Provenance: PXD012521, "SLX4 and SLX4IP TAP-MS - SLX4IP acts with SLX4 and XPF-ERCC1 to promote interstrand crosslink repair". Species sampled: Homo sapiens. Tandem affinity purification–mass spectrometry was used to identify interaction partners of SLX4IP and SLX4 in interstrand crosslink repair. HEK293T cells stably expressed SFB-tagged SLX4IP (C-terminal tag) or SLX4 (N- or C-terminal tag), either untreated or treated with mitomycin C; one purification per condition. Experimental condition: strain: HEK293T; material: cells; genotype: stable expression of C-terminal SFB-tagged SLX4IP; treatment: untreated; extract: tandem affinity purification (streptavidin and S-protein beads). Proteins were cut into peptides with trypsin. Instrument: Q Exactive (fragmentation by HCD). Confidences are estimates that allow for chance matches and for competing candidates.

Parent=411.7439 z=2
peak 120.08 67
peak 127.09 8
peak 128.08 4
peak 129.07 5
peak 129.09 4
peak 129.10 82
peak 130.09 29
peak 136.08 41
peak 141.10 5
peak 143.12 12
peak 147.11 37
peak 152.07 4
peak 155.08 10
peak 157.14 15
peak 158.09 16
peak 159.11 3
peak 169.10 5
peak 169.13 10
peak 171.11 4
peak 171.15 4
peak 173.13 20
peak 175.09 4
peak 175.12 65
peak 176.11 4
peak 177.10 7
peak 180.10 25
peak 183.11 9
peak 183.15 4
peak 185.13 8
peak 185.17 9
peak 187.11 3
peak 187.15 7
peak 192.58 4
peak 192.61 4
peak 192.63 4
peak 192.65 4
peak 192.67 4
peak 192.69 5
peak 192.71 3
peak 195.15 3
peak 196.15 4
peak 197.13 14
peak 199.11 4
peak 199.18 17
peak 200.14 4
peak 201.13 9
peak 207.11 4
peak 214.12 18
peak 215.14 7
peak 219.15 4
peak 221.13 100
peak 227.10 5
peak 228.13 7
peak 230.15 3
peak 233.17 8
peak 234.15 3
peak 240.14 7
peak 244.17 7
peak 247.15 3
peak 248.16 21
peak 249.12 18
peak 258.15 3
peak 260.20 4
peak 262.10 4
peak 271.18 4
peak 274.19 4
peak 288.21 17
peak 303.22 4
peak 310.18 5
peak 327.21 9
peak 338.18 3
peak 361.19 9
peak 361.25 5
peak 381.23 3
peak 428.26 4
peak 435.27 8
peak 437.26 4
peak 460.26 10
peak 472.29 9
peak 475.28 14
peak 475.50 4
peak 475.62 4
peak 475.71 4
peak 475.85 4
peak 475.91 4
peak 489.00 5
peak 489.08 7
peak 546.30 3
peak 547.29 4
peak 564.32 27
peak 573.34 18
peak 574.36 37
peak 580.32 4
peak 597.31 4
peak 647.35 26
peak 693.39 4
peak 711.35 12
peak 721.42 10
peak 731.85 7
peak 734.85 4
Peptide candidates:
#1 TFVNLTK (99%)
Mods: none; Molecular formula: C38H63N9O11; Matched intensity: 37%; Cleavages seen: 5 of 6; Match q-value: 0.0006
Matched peaks: 147.11 is y1+ | 248.16 is y2+ | 361.25 is y3+ | 574.36 is y5+ | 721.42 is y6+ | 249.12 is b2+ | 129.10 is y1-H2O+ | 130.09 is y1-NH3+ | 230.15 is y2-H2O+ | 221.13 is a2+ | 327.21 is int VNL | 120.08 is imm F